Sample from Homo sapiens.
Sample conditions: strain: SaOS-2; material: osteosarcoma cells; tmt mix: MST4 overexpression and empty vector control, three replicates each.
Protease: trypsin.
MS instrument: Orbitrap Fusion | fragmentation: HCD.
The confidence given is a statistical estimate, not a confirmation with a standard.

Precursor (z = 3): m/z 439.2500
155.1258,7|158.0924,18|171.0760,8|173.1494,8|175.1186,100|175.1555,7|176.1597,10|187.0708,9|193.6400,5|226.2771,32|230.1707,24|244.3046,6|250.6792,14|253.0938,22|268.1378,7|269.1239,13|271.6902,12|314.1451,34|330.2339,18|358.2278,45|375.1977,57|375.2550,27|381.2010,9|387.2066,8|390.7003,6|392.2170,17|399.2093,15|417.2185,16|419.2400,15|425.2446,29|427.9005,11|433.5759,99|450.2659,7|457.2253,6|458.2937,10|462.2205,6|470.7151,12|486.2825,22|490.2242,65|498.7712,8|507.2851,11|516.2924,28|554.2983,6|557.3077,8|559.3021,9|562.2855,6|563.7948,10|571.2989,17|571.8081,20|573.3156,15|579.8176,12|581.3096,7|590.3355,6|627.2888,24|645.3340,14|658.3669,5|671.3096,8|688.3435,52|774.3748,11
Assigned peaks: 175.1186 = y1+ +R, 417.2185 = y3+ +NQ, 516.2924 = y4+ +V, 645.3340 = y5+ +E, 774.3748 = y6+ +E, 193.6400 = b1++ +(tmt)-R, 271.6902 = b2++ +R, 450.2659 = b5++ +EEV, 507.2851 = b6++ +N, 158.0924 = y1-NH3+, 399.2093 = y3-H2O+, 457.2253 = y7-NH3++, 392.2170 = b4-NH3++, 498.7712 = b6-NH3++, 433.5759 = prec-NH3+++, 230.1707 = intact tag
Best match: (tmt)-RREEVNQR
Certainty: confident, 99%
Other contenders: n/a
Modifications: a TMT 6/10/11-plex tag on the N-terminus | Chemical formula: C50[13C]4H95N20[15N]O17 | Monoisotopic mass: 1314.7319 Da | Explained intensity: 35% | Cleavages seen: 7 of 7 | Protein: Nuclear receptor-binding protein (NRBP1, Q9UHY1) | Location: 67-74 | Taxon: Homo sapiens | Residues whose order the peaks leave open: none